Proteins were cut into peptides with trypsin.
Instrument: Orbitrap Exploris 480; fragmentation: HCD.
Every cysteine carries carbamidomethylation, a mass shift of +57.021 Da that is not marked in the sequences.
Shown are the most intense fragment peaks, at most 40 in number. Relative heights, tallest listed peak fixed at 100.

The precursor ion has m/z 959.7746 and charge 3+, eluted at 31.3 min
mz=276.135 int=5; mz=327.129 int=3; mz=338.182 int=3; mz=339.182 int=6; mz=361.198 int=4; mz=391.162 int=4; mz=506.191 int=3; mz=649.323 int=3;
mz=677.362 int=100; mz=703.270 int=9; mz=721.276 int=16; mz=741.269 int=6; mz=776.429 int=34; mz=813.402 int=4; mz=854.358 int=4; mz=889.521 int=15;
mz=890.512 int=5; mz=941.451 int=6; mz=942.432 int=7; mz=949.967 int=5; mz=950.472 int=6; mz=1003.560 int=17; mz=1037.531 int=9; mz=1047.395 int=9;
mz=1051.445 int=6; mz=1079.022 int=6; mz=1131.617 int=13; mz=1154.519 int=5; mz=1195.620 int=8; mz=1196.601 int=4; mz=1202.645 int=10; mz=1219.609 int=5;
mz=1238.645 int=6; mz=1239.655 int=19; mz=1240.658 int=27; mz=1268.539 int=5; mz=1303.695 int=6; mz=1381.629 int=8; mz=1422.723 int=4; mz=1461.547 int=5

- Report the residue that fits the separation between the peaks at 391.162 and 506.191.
  The distance between the peaks is 115.029, which fits the residue mass of aspartate (D), 115.027.

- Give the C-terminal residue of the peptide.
  Arginine, R.

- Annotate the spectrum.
  b2: 276.135
int PND: 327.129
y5++: 339.182
b3: 391.162
b4: 506.191
y5: 677.362
b7-H2O: 703.270
b7: 721.276
y6: 776.429
y7: 889.521
y8: 1003.560
b10: 1047.395
y19++: 1079.022
y9: 1131.617
y10: 1202.645
y11: 1303.695
b14: 1461.547

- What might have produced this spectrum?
  * FQDDGGTPNDPSDDLTAQNLVPYLER, high, 99%

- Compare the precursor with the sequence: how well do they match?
  The m/z calculates to 959.7773, so the error is -2.8 ppm.

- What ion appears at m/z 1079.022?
  m/z 1079.022 is identified as y19++, representing the last 19 residues (PNDPSDDLTAQNLVPYLER), charge 2+.

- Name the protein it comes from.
  Lipoprotein (MXAN_2525, Q1D9C9), residues 63 to 88.